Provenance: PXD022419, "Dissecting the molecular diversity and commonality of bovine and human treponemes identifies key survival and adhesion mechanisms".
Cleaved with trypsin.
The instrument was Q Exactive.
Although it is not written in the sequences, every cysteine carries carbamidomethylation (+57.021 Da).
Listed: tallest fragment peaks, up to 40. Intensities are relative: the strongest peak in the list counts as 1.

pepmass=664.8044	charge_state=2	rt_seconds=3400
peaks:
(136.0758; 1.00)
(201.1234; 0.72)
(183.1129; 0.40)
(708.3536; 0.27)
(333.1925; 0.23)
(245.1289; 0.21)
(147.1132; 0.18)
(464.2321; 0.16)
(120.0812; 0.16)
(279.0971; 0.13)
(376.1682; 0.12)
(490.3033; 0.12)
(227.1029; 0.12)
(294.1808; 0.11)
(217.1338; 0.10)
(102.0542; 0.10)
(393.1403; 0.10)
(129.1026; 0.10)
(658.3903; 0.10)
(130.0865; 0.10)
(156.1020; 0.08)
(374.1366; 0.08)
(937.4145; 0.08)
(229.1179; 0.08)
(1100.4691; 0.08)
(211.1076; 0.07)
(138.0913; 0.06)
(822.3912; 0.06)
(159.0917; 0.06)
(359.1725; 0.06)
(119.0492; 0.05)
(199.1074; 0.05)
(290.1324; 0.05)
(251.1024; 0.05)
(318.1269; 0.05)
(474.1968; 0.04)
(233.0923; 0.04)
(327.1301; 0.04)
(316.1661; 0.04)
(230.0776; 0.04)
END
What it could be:
* EVYDNPFMWK (99%)
Elemental formula: C63H85N13O17S
Explained intensity: 79%
Bond coverage: 7 of 9
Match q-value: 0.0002
Measured neutral mass: 1327.594 Da
Residues the ladder does not order: E1-V2, P6-F7
Labelled peaks:
136.0758 → immonium Y
201.1234 → a2
708.3536 → y5
333.1925 → y2
245.1289 → int(PF)
147.1132 → y1
464.2321 → y3
120.0812 → immonium F
279.0971 → int(YD)
376.1682 → int(PFM)
217.1338 → int(PF-CO)
102.0542 → a1
393.1403 → int(YDN)
129.1026 → y1-H2O
130.0865 → y1-NH3
937.4145 → y7
229.1179 → b2
1100.4691 → y8
211.1076 → b2-H2O
822.3912 → y6
159.0917 → immonium W
359.1725 → int(NPF)
290.1324 → int(MW-CO)
251.1024 → int(YD-CO)
318.1269 → int(MW)
474.1968 → int(DNPF)
327.1301 → int(DNP)
316.1661 → y2-NH3
230.0776 → int(DN)